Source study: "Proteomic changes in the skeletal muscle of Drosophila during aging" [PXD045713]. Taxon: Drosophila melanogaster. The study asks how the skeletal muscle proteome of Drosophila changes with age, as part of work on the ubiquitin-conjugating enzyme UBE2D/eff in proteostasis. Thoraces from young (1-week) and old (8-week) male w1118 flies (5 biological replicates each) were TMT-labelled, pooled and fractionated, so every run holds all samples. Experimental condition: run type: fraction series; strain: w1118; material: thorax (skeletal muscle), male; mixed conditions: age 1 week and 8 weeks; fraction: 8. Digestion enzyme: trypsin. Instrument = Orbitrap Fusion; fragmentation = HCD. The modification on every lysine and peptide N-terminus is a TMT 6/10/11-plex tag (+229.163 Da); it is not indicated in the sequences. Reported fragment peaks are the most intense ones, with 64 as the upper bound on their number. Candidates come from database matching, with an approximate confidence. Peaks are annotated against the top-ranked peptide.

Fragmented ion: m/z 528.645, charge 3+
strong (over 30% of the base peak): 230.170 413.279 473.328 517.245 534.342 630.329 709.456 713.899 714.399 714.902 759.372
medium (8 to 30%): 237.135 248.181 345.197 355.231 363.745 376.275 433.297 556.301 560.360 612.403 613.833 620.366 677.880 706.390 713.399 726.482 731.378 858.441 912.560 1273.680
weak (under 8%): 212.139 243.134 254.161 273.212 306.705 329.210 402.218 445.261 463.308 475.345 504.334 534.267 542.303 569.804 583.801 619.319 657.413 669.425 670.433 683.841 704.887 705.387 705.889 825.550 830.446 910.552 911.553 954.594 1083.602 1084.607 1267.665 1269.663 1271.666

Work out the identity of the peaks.
376.275: y1 +K | 473.328: y2 +P | 726.482: y4 +PR | 363.745: y4²⁺ | 825.550: y5 +V | 413.279: y5²⁺ | 954.594: y6 +E | 534.342: y7²⁺ +L | 620.366: y9²⁺ +GD | 345.197: b1 +D | 402.218: b2 +G | 517.245: b3 +D | 630.329: b4 +L | 759.372: b5 +E | 858.441: b6 +V | 556.301: b8²⁺ +PR | 612.403: y3-NH3 | 306.705: y3-NH3²⁺ | 709.456: y4-NH3 | 355.231: y4-NH3²⁺ | 731.378: a5 | 830.446: a6 | 243.134: int(LE) | 254.161: int(PR) | 230.170: tag ion

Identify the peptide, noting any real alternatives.
DGDLEVPRPK, probability 99%

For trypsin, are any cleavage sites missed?
Missed cleavages: none.

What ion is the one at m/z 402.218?
Peak m/z 402.218 -> b2: the first 2 residues (DG), charge 1+.